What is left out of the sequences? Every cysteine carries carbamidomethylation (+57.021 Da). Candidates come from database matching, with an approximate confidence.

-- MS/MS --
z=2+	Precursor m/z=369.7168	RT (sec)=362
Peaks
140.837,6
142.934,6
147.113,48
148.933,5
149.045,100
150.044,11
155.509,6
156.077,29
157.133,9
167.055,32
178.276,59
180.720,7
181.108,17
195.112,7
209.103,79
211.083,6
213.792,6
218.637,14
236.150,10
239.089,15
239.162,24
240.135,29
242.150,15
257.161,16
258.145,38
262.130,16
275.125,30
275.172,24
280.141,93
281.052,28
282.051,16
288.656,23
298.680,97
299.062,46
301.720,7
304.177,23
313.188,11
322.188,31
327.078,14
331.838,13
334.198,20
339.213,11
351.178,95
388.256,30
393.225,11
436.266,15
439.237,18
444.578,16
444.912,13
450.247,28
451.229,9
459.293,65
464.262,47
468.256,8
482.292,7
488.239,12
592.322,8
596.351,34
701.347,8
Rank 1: AAHAIQK
Match probability: 99%
Molecular formula: C32H55N11O9 | Precursor error: +0.8 ppm | Bonds covered: 6 of 6 | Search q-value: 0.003 | Peptide ends: one end was not made by the enzyme
Annotated peaks: 147.113 is y1; 181.108 is internal-AH-CO; 209.103 is internal-AH; 242.150 is internal-IQ; 257.161 is y2-H2O; 258.145 is y2-NH3; 262.130 is b3-H2O; 275.172 is y2; 280.141 is b3; 298.680 is y5^2; 313.188 is internal-AIQ; 322.188 is internal-HAI; 334.198 is y6^2; 351.178 is b4; 388.256 is y3; 393.225 is internal-AHAI; 436.266 is a5; 450.247 is internal-HAIQ; 459.293 is y4; 464.262 is b5; 592.322 is b6; 596.351 is y5

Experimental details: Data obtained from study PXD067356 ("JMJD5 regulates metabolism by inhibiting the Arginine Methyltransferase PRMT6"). The study covers Homo sapiens and Mus musculus. The peptides result from digestion with trypsin. Acquired on Orbitrap Fusion Lumos with HCD.